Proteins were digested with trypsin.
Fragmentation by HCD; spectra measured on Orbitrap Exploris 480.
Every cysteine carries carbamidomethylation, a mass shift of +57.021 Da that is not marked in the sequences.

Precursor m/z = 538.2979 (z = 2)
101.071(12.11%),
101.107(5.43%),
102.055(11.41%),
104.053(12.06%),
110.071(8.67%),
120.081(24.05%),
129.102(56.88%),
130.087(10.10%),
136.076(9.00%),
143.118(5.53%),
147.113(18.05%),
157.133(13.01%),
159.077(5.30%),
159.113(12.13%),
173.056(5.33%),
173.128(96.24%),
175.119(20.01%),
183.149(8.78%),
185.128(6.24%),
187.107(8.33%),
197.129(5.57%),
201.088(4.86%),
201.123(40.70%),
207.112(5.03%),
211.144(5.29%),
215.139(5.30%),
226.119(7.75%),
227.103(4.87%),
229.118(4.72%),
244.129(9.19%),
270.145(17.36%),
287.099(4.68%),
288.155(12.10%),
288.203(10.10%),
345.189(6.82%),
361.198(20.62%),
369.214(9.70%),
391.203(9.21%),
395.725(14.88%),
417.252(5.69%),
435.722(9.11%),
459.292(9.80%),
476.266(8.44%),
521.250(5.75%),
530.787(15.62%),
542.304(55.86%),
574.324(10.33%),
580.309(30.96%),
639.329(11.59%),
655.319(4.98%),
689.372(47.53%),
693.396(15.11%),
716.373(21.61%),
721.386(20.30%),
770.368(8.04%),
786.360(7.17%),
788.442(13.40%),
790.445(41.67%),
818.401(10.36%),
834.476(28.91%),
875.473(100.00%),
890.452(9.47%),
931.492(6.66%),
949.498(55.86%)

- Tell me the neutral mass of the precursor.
  Take the m/z, subtract 1.00728, multiply what remains by 2, and you get 1074.581 Da.

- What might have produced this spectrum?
  TVSVFPGNVR
Est. probability: 99%

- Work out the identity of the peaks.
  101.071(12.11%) n/a,
101.107(5.43%) n/a,
102.055(11.41%) n/a,
104.053(12.06%) n/a,
110.071(8.67%) n/a,
120.081(24.05%) immonium F,
129.102(56.88%) n/a,
130.087(10.10%) n/a,
136.076(9.00%) n/a,
143.118(5.53%) n/a,
147.113(18.05%) n/a,
157.133(13.01%) n/a,
159.077(5.30%) n/a,
159.113(12.13%) internal VS-28,
173.056(5.33%) n/a,
173.128(96.24%) a2,
175.119(20.01%) y1,
183.149(8.78%) n/a,
185.128(6.24%) n/a,
187.107(8.33%) internal VS,
197.129(5.57%) n/a,
201.088(4.86%) n/a,
201.123(40.70%) b2,
207.112(5.03%) n/a,
211.144(5.29%) n/a,
215.139(5.30%) n/a,
226.119(7.75%) n/a,
227.103(4.87%) n/a,
229.118(4.72%) n/a,
244.129(9.19%) n/a,
270.145(17.36%) b3-18,
287.099(4.68%) n/a,
288.155(12.10%) b3,
288.203(10.10%) n/a,
345.189(6.82%) y6^2,
361.198(20.62%) n/a,
369.214(9.70%) b4-18,
391.203(9.21%) n/a,
395.725(14.88%) n/a,
417.252(5.69%) n/a,
435.722(9.11%) n/a,
459.292(9.80%) n/a,
476.266(8.44%) n/a,
521.250(5.75%) n/a,
530.787(15.62%) n/a,
542.304(55.86%) y5,
574.324(10.33%) n/a,
580.309(30.96%) n/a,
639.329(11.59%) n/a,
655.319(4.98%) n/a,
689.372(47.53%) y6,
693.396(15.11%) n/a,
716.373(21.61%) n/a,
721.386(20.30%) n/a,
770.368(8.04%) n/a,
786.360(7.17%) n/a,
788.442(13.40%) y7,
790.445(41.67%) n/a,
818.401(10.36%) n/a,
834.476(28.91%) n/a,
875.473(100.00%) y8,
890.452(9.47%) n/a,
931.492(6.66%) n/a,
949.498(55.86%) n/a

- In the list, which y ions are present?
  y1, y5, y6, y7 and y8.